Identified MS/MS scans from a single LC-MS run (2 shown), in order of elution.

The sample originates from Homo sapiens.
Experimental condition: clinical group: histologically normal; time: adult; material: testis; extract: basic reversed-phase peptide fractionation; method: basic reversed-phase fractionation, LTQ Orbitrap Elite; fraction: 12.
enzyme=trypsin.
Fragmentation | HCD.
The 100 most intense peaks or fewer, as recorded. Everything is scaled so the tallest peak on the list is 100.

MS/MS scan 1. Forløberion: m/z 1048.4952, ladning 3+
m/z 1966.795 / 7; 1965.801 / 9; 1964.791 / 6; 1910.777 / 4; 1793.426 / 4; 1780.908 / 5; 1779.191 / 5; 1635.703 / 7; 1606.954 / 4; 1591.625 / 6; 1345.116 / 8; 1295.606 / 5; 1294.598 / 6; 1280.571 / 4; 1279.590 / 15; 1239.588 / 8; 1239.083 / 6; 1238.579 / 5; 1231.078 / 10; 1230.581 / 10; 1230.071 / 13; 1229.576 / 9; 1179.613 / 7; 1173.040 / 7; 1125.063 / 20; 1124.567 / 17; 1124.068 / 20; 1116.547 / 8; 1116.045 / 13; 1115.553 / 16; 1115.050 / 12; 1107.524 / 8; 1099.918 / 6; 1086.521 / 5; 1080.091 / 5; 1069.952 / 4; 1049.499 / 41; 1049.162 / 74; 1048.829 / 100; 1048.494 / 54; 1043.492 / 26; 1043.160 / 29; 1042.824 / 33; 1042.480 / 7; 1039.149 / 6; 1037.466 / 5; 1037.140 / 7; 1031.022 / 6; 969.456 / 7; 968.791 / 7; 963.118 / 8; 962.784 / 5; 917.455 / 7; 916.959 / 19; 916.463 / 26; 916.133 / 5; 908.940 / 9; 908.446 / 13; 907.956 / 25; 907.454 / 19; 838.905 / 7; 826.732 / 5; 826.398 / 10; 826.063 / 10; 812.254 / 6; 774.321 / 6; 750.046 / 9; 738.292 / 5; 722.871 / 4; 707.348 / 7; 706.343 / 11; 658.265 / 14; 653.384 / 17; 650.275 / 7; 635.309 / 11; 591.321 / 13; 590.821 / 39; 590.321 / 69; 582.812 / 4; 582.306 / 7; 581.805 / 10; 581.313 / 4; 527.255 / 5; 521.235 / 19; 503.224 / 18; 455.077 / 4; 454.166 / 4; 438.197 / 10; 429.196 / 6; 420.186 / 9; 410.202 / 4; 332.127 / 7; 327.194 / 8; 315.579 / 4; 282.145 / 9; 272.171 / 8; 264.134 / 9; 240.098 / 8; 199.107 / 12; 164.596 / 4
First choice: (pyro)-QQPTTEGGDGETKPSQGPADGSRPEPQRPR
Conf.: 90%
Calculated monoisotopic mass: 3142.4664 Da
Protein: Y-box-binding protein 2 (YBX2, Q9Y2T7)
Species: Homo sapiens
Precursor neutral mass: 3142.464 Da
Order not shown by the fragments: Q1-Q2, P3-T4, T5-E6, G7-D9, G10-E11, T12-K13, P14-D20, G21-E25, Q27-R28, P29-R30
Fragment annotation: 272.171 y2+ +PR, 653.384 y5+ +PQR, 327.194 y5++, 1179.613 y10+, 590.321 y10++, 916.463 y17++, 1031.022 y19++ +TK, 1124.068 y21++ +GE, 1238.579 y24++ +GGD, 240.098 b2+ +(pyro)-QQ, 438.197 b4+ +PT, 1294.598 b26++, 581.313 y10-H2O++, 581.805 y10-NH3++, 722.871 y13-H2O++, 907.454 y17-H2O++, 907.956 y17-NH3++, 1115.050 y21-H2O++, 1229.576 y24-H2O++, 1345.116 y26-NH3++, 420.186 b4-H2O+, 521.235 b5-H2O+, 650.275 b6-H2O+, 1173.040 b24-NH3++, 410.202 a4+, 1042.480 prec-H2O+++, 1042.824 prec-NH3+++, 1048.494 prec+++, 199.107 internal PT, 429.196 internal PTTE, 582.306 y10-NH3++ M+1, 582.812 y10-NH3++ M+2, 590.821 y10++ M+1, 591.321 y10++ M+2, 916.959 y17++ M+1, 917.455 y17++ M+2, 1043.160 prec-NH3+++ M+1, 1043.492 prec-NH3+++ M+2, 1048.829 prec+++ M+1, 1049.162 prec+++ M+2, 1049.499 prec+++ M+3, 1115.553 y21-H2O++ M+1, 1116.045 y21-H2O++ M+2, 1116.547 y21-H2O++ M+3, 1124.567 y21++ M+1, 1125.063 y21++ M+2, 1230.071 y24-H2O++ M+1, 1230.581 y24-H2O++ M+2, 1231.078 y24-H2O++ M+3, 1239.083 y24++ M+1, 1239.588 y24++ M+2

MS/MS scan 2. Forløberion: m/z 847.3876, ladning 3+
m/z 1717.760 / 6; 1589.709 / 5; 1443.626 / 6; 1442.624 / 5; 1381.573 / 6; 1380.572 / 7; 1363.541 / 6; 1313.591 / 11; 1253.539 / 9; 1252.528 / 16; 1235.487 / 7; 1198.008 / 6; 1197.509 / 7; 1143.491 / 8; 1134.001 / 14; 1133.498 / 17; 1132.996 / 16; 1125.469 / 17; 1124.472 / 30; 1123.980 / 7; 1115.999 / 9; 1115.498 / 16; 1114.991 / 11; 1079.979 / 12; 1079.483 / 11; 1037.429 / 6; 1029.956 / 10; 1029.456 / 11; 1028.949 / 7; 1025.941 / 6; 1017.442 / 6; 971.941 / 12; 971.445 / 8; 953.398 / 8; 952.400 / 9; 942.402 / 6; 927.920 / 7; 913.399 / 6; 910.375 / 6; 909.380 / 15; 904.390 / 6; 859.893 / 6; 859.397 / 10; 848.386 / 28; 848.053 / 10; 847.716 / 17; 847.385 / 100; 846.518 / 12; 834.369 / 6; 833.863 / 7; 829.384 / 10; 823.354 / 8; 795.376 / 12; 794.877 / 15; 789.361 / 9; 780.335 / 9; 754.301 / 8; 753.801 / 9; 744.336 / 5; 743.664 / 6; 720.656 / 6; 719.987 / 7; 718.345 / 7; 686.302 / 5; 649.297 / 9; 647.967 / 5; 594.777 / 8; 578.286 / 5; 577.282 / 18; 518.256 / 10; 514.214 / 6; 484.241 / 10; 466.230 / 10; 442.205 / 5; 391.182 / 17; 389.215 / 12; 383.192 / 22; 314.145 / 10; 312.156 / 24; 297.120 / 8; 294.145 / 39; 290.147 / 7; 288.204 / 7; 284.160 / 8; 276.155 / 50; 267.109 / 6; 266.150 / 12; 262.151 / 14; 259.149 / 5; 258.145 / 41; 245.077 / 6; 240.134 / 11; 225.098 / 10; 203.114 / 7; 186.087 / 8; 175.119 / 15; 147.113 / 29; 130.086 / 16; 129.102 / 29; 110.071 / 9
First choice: (pyro)-QTVATDSHEGLTENREPDSVDEK
Conf.: 99%
Calculated monoisotopic mass: 2539.1310 Da
Protein: DNA polymerase iota (POLI, Q9UNA4)
Species: Homo sapiens
Precursor neutral mass: 2539.141 Da
Order not shown by the fragments: Q1-V3, G10-E13, N14-E16, P17-D18
Fragment annotation: 147.113 y1+ +K, 276.155 y2+ +E, 391.182 y3+ +D, 577.282 y5+ +SV, 789.361 y7+ +PD, 594.777 y10++ +NRE, 794.877 y14++, 1717.760 y15+ +E, 859.397 y15++, 927.920 y16++ +H, 971.445 y17++ +S, 1028.949 y18++ +D, 1079.483 y19++ +T, 1114.991 y20++ +A, 743.664 y20+++, 312.156 b3+ +(pyro)-QTV, 383.192 b4+ +A, 484.241 b5+ +T, 686.302 b7+ +DS, 823.354 b8+ +H, 952.400 b9+ +E, 1025.941 b19++, 1132.996 b21++ +VD, 1197.509 b22++ +E, 129.102 y1-H2O+, 130.086 y1-NH3+, 258.145 y2-H2O+, 294.145 b3-H2O+, 466.230 b5-H2O+, 1017.442 b19-NH3++, 1123.980 b21-H2O++, 1124.472 b21-NH3++, 284.160 a3+, 847.385 prec+++, 225.098 internal SH, 245.077 internal DE, 267.109 internal HE, 514.214 internal PDSVD, 110.071 immonium H, 259.149 y2-H2O+ M+1, 578.286 y5+ M+1, 795.376 y14++ M+1, 847.716 prec+++ M+1, 848.053 prec+++ M+2, 848.386 prec+++ M+3, 859.893 y15++ M+1, 953.398 b9+ M+1, 971.941 y17++ M+1, 1029.456 y18++ M+1, 1029.956 y18++ M+2, 1079.979 y19++ M+1, 1115.498 y20++ M+1, 1115.999 y20++ M+2, 1133.498 b21++ M+1, 1134.001 b21++ M+2, 1198.008 b22++ M+1